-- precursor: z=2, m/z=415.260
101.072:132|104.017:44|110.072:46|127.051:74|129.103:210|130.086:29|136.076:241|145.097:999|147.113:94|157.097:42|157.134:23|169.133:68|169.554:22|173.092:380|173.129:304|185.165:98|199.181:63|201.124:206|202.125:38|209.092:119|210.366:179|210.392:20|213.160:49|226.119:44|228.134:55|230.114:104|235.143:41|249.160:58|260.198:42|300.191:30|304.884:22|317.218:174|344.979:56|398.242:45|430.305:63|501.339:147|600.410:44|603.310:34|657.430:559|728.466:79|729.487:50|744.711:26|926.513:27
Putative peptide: TAGVALGLK
How sure: low, 50%
Alternative assignments: TAGVALGIK - low, 50%
The sequence fits with Ile and with Leu.
Neutral mass: 828.505 Da
Marked peaks, assuming the first:
147.11 y1+ +K
260.20 y2+ +L
317.22 y3+ +G
430.31 y4+ +L
501.34 y5+ +A
600.41 y6+ +V
657.43 y7+ +G
728.47 y8+ +A
173.09 b2+ +TA
230.11 b3+ +G
129.10 y1-H2O+
130.09 y1-NH3+
300.19 y3-NH3+
145.10 a2+
157.10 int GV
228.13 int AGV

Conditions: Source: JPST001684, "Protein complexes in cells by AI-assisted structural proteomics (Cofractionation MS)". In terms of species, the sample is from Bacillus subtilis subsp. subtilis str. 168. Sample details: strain: 168. Protease: trypsin. The peptides were measured on Q Exactive.